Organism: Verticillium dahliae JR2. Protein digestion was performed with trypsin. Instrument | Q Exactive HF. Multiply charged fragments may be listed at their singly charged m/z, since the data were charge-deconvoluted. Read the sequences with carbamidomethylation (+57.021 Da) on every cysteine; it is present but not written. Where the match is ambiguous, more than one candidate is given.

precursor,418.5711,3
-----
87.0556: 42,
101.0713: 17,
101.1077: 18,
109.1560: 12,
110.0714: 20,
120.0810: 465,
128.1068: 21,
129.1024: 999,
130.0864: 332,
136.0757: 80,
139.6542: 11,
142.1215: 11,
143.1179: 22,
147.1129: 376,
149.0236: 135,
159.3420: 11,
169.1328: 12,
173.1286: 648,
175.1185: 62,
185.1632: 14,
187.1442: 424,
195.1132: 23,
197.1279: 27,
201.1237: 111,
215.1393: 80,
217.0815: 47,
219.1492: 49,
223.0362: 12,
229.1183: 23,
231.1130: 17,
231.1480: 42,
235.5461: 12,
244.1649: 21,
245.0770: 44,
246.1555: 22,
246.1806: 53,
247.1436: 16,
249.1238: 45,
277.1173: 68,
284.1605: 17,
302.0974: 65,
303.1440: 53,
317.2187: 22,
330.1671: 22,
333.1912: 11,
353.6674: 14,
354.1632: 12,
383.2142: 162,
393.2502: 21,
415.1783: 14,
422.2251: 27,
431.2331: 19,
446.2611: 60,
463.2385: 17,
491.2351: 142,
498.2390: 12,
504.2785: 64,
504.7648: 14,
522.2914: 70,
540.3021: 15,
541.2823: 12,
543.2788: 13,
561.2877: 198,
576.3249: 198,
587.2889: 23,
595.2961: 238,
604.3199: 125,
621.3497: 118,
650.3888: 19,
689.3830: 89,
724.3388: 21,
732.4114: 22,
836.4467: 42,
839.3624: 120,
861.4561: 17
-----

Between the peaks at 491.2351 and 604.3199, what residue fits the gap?
The spacing of 113.0848 matches leucine or isoleucine (L/I), whose residue mass is 113.0841.

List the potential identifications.
YRGNLKEFVK 99%

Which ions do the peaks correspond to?
147.1129 [y1], 246.1806 [y2], 393.2502 [y3], 197.1279 [y3^2], 522.2914 [y4], 650.3888 [y5], 491.2351 [b4], 604.3199 [b5], 732.4114 [b6], 861.4561 [b7], 431.2331 [b7^2], 504.7648 [b8^2], 129.1024 [y1-18], 130.0864 [y1-17], 504.2785 [y4-18], 303.1440 [b2-17], 587.2889 [b5-17], 422.2251 [b7-18^2], 463.2385 [a4], 576.3249 [a5], 87.0556 [Imm-N], 101.1077 [Imm-K], 120.0810 [Imm-F], 136.0757 [Imm-Y]

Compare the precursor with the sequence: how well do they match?
Since the calculated m/z is 418.5715, the error works out to -1.1 ppm.

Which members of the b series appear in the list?
b4, b5, b6, b7 and b8.

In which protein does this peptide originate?
Uncharacterized protein (BJF96_g5466, A0A2J8EWS0), residues 630 to 639; number of other genes with the same peptide: 1.

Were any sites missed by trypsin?
Yes; the enzyme missed 2, after R2 and K6.